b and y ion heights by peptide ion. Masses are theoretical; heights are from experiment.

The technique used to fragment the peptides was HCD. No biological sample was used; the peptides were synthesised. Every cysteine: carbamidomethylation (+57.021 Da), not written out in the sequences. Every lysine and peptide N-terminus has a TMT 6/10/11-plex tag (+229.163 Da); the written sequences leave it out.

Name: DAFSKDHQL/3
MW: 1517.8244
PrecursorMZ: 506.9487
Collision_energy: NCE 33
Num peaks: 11
132.10 2 y1+
260.16 8 y2+
345.20 5 b1+
397.22 4 y3+
416.23 5 b2+
504.30 12 b5++
561.81 100 b6++
563.30 2 b3+
587.82 1 y8++
630.34 80 b7++
694.37 1 b8++

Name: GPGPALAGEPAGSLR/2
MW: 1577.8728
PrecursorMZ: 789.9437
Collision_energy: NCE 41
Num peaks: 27
175.12 50 y1+
287.19 57 b1+
288.20 9 y2+
375.24 4 y3+
384.24 7 b2+
432.26 8 y4+
441.27 27 b3+
503.29 3 y5+
538.32 4 b4+
600.35 100 y6+
609.36 48 b5+
646.85 1 y14++
722.44 30 b6+
729.39 4 y7+
786.41 20 y8+
793.48 20 b7+
850.50 17 b8+
857.45 25 y9+
970.53 13 y10+
979.54 34 b9+
1041.57 7 y11+
1076.59 2 b10+
1138.62 16 y12+
1147.63 2 b11+
1195.64 11 y13+
1291.68 1 b13+
1292.70 18 y14+

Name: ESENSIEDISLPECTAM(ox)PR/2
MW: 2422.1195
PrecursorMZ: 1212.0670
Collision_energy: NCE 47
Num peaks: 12
175.12 43 y1+
272.17 58 y2+
359.21 100 b1+
446.24 47 b2+
575.29 55 b3+
689.33 56 b4+
776.36 55 b5+
889.45 13 b6+
1018.49 11 b7+
1133.52 40 b8+
1246.60 3 b9+
1333.63 3 b10+

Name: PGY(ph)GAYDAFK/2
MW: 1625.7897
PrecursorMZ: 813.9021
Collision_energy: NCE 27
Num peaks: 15
376.28 37 y1+
384.24 7 b2+
523.34 12 y2+
594.38 100 y3+
627.27 12 b3+
709.41 9 y4+
755.33 7 b5+
872.47 10 y5+
918.40 8 b6+
1000.53 9 y7+
1033.42 67 b7+
1104.46 6 b8+
1243.56 3 y8+
1251.53 11 b9+
1300.58 3 y9+

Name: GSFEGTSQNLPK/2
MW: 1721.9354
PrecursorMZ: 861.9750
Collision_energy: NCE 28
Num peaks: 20
287.19 5 b1+
374.22 6 b2+
376.28 4 y1+
473.33 100 y2+
521.29 7 b3+
586.41 11 y3+
650.33 19 b4+
700.46 5 y4+
707.36 5 b5+
808.40 10 b6+
828.51 4 y5+
895.44 8 b7+
915.55 8 y6+
1016.59 2 y7+
1023.49 8 b8+
1073.62 14 y8+
1137.54 26 b9+
1202.66 3 y9+
1250.62 40 b10+
1436.76 2 y11+

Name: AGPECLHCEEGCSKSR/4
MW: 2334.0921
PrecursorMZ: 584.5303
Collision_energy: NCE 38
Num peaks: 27
175.12 8 y1+
262.15 1 y2+
301.21 4 b1+
358.23 20 b2+
455.28 4 b3+
462.25 14 y6++
493.56 26 y10+++
497.75 11 b7++
526.77 12 y7++
531.26 2 y11+++
577.77 4 b8++
584.32 78 b4+
584.60 9 y12+++
591.29 27 y8++
642.29 3 b9++
659.96 3 y14+++
671.31 100 y9++
678.97 5 y15+++
691.99 2 b14+++
706.81 3 b10++
721.00 3 b15+++
735.32 2 b11++
739.84 48 y10++
744.35 33 b5+
796.38 9 y11++
857.44 29 b6+
876.39 5 y12++

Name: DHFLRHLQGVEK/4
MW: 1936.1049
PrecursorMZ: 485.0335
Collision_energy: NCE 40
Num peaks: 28
241.63 9 b2++
253.16 4 y2++
315.17 7 b3++
345.20 50 b1+
345.86 5 b6+++
371.71 2 b4++
376.28 75 y1+
383.56 3 b7+++
426.24 4 b8+++
445.25 2 b9+++
449.76 70 b5++
482.26 39 b2+
505.32 100 y2+
518.29 60 b6++
574.83 26 b7++
598.36 3 y8++
604.39 10 y3+
629.32 14 b3+
638.86 24 b8++
654.90 5 y9++
661.41 29 y4+
667.37 18 b9++
728.44 3 y10++
742.41 12 b4+
789.47 2 y5+
898.51 10 b5+
1035.57 2 b6+
1148.65 2 b7+

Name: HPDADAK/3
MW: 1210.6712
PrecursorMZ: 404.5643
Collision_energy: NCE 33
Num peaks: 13
184.12 5 b1++
290.16 100 b3++
325.68 12 b4++
367.23 92 b1+
376.28 49 y1+
383.19 27 b5++
423.23 9 y6++
447.31 58 y2+
562.34 37 y3+
579.31 9 b3+
633.38 24 y4+
748.40 17 y5+
765.37 4 b5+

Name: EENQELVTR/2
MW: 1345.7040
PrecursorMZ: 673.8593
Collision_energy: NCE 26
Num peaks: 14
175.12 54 y1+
276.17 8 y2+
359.21 27 b1+
375.24 10 y3+
488.26 27 b2+
488.32 63 y4+
602.30 13 b3+
730.36 22 b4+
745.42 9 y6+
859.40 100 b5+
972.48 62 b6+
988.51 39 y8+
1071.55 51 b7+
1172.60 42 b8+

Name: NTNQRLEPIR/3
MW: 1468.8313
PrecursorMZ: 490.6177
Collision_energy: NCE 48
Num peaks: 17
175.12 100 y1+
193.13 3 y3++
288.20 6 y2+
344.21 36 b1+
385.26 68 y3+
422.24 34 b5++
445.26 24 b2+
456.27 3 y7++
478.78 6 b6++
513.30 2 y8++
514.30 13 y4+
543.30 21 b7++
559.30 17 b3+
563.82 2 y9++
591.83 3 b8++
627.38 16 y5+
687.36 10 b4+

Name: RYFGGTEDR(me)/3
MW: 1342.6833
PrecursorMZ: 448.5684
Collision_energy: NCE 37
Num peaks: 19
189.13 100 y1+
193.64 23 b1++
267.63 5 y4++
275.17 3 b2++
304.16 49 y2+
348.71 2 b3++
377.22 4 b4++
386.27 6 b1+
405.73 6 b5++
433.20 27 y3+
456.25 11 b6++
520.77 23 b7++
534.25 14 y4+
578.29 45 b8++
591.27 28 y5+
648.29 62 y6+
795.36 14 y7+
810.45 2 b5+
958.43 8 y8+

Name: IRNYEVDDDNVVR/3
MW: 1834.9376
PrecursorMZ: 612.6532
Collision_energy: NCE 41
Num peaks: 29
175.12 100 y1+
250.18 21 b2++
274.19 15 y2+
307.20 21 b3++
343.25 18 b1+
373.26 10 y3+
388.73 7 b4++
453.26 50 b5++
487.30 85 y4+
499.36 5 b2+
502.79 9 b6++
560.30 53 b7++
602.33 48 y5+
617.82 43 b8++
675.33 100 b9++
717.35 37 y6+
732.35 44 b10++
781.89 4 b11++
831.42 5 b12++
832.38 39 y7+
905.50 8 b5+
931.45 24 y8+
1060.49 8 y9+
1119.60 5 b7+
1223.55 4 y10+
1234.63 4 b8+
1337.60 5 y11+
1349.65 7 b9+
1463.70 6 b10+

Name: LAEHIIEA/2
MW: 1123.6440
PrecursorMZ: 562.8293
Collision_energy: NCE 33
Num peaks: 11
219.10 2 y2+
332.18 4 y3+
340.70 100 b4++
343.25 1 b1+
397.24 50 b5++
414.29 1 b2+
453.78 12 b6++
518.31 12 b7++
543.33 21 b3+
680.39 42 b4+
793.48 9 b5+

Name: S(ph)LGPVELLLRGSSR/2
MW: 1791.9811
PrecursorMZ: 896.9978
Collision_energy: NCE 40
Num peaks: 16
175.12 100 y1+
262.15 17 y2+
349.18 20 y3+
397.17 50 b1+
406.20 86 y4+
451.28 29 y8++
562.31 19 y5+
567.27 12 b3+
613.86 25 y11++
642.38 33 y12++
675.39 13 y6+
698.92 37 y13++
788.47 21 y7+
901.56 22 y8+
1226.72 16 y11+
1283.74 23 y12+